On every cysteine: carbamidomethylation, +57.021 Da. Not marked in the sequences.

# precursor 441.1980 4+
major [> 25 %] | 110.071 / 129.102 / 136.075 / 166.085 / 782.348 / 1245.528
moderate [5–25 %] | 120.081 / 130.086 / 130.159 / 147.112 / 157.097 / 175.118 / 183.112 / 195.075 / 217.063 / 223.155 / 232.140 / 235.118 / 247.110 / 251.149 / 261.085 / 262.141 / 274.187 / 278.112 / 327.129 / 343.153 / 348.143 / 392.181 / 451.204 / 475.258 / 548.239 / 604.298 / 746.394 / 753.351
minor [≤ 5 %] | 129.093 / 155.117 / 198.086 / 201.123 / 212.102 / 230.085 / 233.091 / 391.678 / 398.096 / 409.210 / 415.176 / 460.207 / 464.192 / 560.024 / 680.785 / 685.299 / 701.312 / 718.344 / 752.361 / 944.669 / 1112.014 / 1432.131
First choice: no confident match

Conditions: Proteolysis was carried out with trypsin. The experiment used Q Exactive as its mass spectrometer. Note that fragments of known charge are reported as if singly charged.